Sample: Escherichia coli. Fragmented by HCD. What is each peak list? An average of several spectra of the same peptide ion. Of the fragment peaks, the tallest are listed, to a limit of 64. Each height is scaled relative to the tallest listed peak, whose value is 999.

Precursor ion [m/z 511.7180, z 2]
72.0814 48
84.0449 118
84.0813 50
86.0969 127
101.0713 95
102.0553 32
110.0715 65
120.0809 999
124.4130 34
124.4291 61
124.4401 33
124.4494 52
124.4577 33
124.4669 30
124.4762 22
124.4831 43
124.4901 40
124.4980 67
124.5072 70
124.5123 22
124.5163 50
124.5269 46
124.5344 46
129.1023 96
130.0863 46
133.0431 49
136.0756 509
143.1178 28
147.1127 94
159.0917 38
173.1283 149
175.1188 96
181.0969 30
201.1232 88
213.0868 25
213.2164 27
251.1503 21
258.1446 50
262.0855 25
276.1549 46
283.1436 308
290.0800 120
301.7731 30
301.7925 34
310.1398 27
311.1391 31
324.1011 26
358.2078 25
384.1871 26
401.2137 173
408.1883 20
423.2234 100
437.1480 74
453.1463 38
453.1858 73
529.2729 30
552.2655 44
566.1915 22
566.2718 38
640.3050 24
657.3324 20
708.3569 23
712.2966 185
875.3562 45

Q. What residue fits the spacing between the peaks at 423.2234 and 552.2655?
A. Spacing 129.0421 -> glutamate (E), residue mass 129.0426.

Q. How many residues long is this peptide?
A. Residue count: 7.

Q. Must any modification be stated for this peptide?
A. Yes. What should be reported: carbamidomethylation on C3.

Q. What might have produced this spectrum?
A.
1. FYC(+57.02)EFEK (99%)

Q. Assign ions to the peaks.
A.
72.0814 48 ?
84.0449 118 Imm-E-H2O
84.0813 50 Imm-K-NH3
86.0969 127 ?
101.0713 95 ?
102.0553 32 Imm-E
110.0715 65 ?
120.0809 999 Imm-F
124.4130 34 ?
124.4291 61 ?
124.4401 33 ?
124.4494 52 ?
124.4577 33 ?
124.4669 30 ?
124.4762 22 ?
124.4831 43 ?
124.4901 40 ?
124.4980 67 ?
124.5072 70 ?
124.5123 22 ?
124.5163 50 ?
124.5269 46 ?
124.5344 46 ?
129.1023 96 y1-H2O
130.0863 46 y1-NH3
133.0431 49 Imm-C(cam)
136.0756 509 Imm-Y
143.1178 28 ?
147.1127 94 y1
159.0917 38 ?
173.1283 149 ?
175.1188 96 ?
181.0969 30 ?
201.1232 88 ?
213.0868 25 ?
213.2164 27 ?
251.1503 21 ?
258.1446 50 y2-H2O
262.0855 25 internal-C(+57.02)E-CO
276.1549 46 y2
283.1436 308 a2
290.0800 120 internal-C(+57.02)E
301.7731 30 ?
301.7925 34 ?
310.1398 27 ?
311.1391 31 b2
324.1011 26 internal-YC(+57.02)
358.2078 25 ?
384.1871 26 ?
401.2137 173 ?
408.1883 20 ?
423.2234 100 y3
437.1480 74 internal-C(+57.02)EF
453.1463 38 internal-YC(+57.02)E
453.1858 73 ?
529.2729 30 ?
552.2655 44 y4
566.1915 22 internal-C(+57.02)EFE
566.2718 38 ?
640.3050 24 ?
657.3324 20 ?
708.3569 23 ?
712.2966 185 y5
875.3562 45 y6

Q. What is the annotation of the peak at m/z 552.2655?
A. The peak at m/z 552.2655 comes from y4, that is, the last 4 residues (EFEK), charge 1+.

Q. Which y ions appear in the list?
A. y1, y2, y3, y4, y5 and y6.

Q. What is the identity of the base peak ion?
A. m/z 120.0809: Imm-F, the immonium ion of phenylalanine.